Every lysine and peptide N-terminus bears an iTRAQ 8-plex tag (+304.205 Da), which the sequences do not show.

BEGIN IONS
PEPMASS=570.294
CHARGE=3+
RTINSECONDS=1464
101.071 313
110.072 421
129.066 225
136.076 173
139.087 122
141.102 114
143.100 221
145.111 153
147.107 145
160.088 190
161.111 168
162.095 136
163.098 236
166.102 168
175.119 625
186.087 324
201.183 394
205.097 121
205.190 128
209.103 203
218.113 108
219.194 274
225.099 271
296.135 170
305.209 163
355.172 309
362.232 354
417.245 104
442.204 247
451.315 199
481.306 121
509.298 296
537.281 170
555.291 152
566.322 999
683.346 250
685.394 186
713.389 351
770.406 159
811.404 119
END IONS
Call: GFGFGQGAGALSHAQ
P(correct): 99%
Modifications: only the fixed ones | Monoisotopic mass: 1707.8636 Da | Intensity explained: 61% | Bond coverage: 11 of 14 | Source protein: Cysteine and glycine-rich protein 1 (A0A3Q1HP55) | Location: 178-192 | Organism: Acanthochromis polyacanthus | Neutral mass: 1707.860 Da | Order not shown by the fragments: G7-A8, G9-A10, A14-Q15
What each peak is: y2 +AQ = 218.113; y3 +H = 355.172; y4 +S = 442.204; y5 +L = 555.291; y7 +GA = 683.346; y9 +GA = 811.404; b1 +G = 362.232; b2 +F = 509.298; b3 +G = 566.322; b4 +F = 713.389; b5 +G = 770.406; y1-H2O = 129.066; y5-H2O = 537.281; a2 = 481.306; a4 = 685.394; internal GQ = 186.087; internal FG = 205.097; internal HA = 209.103; internal SH = 225.099; internal SHA = 296.135; imm. Q = 101.071; imm. H = 110.072

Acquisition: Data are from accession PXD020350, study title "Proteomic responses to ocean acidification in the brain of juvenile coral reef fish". organism=Acanthochromis polyacanthus. The study examines how elevated CO2 (short-term, long-term developmental and inter-generational exposure) affects the brain proteome of 5-week-old juvenile spiny damselfish whose parents were either behaviourally sensitive or tolerant to elevated CO2. Pools of three brains per treatment and parental phenotype were labelled with iTRAQ 8-plex, giving two experiments (two family lines) each mixing four CO2 treatments for two parental phenotypes. Sample conditions: material: whole brain; time: juvenile, 5 weeks old; extract: protein, tryptic peptides, SCX fractionated; mixed channels: control and elevated CO2 (short-term, long-term, inter-generational) for sensitive and tolerant parental phenotypes. Protein digestion was performed with trypsin. Measurements were performed with Q Exactive HF as the instrument.